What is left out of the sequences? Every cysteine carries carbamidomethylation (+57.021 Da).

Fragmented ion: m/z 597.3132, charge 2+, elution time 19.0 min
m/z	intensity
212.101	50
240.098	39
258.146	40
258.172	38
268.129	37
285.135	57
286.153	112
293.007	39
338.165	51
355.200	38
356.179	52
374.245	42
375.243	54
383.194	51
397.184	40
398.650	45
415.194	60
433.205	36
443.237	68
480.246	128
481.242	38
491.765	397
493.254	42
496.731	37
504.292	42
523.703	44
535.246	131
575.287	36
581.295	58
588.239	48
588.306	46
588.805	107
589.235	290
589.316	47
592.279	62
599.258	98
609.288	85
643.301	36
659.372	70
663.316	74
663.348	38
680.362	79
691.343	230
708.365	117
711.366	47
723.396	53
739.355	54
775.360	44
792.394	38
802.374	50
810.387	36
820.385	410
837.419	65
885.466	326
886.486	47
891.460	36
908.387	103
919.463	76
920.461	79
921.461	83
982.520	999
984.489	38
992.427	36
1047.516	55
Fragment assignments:
982.520: y9
820.385: b8
491.765: y9(2+)
885.466: y8
691.343: b7
535.246: b5
480.246: PPEGV internal
588.805: parent-NH3(2+)
609.288: PPEGVE internal
921.461: b9 2nd isotope
920.461: b9 isotope
919.463: b9
659.372: y6
443.237: y8(2+)
592.279: b6
1047.516: b10
383.194: PEGV internal
212.101: b2
802.374: b8-H2O
588.306: parent-H2O(2+)
374.245: y3
258.146: y2-NH3
792.394: a8
663.348: a7
891.460: a9
Proposed peptides:
- QT(-18.01)PPEGVEVQK [0.90]
PTMs: dehydration on T2 | Formula: C52H84N14O18 | Calculated monoisotopic mass: 1192.6088 Da | Precursor mass error: +2.5 ppm | Precursor neutral mass: 1192.612 Da

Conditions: The sample is from Adineta vaga. Sample conditions: material: whole animal soluble protein extract. enzyme=trypsin. Tandem mass spectra were obtained on timsTOF Pro.